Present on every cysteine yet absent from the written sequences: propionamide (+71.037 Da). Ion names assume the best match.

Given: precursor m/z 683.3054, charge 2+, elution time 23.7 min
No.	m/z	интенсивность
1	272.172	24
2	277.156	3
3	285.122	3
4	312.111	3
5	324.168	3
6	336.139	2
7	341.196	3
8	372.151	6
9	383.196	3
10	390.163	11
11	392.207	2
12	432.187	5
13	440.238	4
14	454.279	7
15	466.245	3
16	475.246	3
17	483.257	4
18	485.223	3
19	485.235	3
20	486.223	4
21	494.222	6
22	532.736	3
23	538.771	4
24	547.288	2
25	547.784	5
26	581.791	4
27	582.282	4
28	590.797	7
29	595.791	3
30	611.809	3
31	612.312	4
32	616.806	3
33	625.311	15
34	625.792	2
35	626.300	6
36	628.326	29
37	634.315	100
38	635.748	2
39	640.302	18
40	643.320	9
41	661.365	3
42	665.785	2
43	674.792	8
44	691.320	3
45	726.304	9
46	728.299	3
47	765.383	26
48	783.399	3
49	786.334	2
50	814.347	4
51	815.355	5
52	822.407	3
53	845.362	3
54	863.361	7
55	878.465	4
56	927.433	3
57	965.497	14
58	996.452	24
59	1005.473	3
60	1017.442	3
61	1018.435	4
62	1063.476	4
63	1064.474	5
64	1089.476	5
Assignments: 272.172 y(2), 285.122 b(3)-H2O, 312.111 internal-HC, 341.196 y(3)-H3PO4, 372.151 b(4)-H2O, 383.196 y(6)-H3PO4^2, 390.163 b(4), 432.187 y(6)^2, 454.279 y(4)-H3PO4, 466.245 internal-QSLH, 483.257 y(8)-H3PO4^2, 485.235 b(5)-H2O, 486.223 b(5)-NH3, 547.288 y(9)-H3PO4^2, 590.797 y(10)-H3PO4^2, 612.312 a(6), 628.326 y(5)-H3PO4, 634.315 p-H3PO4^2, 640.302 b(6), 674.792 p-NH3^2, 726.304 y(5), 765.383 y(6)-H3PO4, 814.347 b(7), 845.362 y(6)-H2O, 863.361 y(6), 878.465 y(7)-H3PO4, 927.433 b(8), 965.497 y(8)-H3PO4, 996.452 b(9)-H3PO4, 1063.476 y(8), 1064.474 y(8) isotope
Leading candidate: SSQSLHCLS[Phospho]PR [near certain, 99%]
Mods: phosphorylation on S9 | Elemental formula: C52H89N18O21PS | Theoretical neutral mass: 1364.5908 Da | Matched intensity: 73% | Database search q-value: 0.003 | Source protein: Copine-6 (CPNE6, O95741) | Location: 322-332

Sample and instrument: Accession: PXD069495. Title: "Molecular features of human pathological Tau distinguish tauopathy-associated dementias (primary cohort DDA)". Species sampled: Homo sapiens. Experimental condition: material: cerebral cortex; clinical group: chronic traumatic encephalopathy; extract: sarkosyl-insoluble fraction. The peptides come from proteins digested with trypsin. The instrument in this experiment was timsTOF Pro.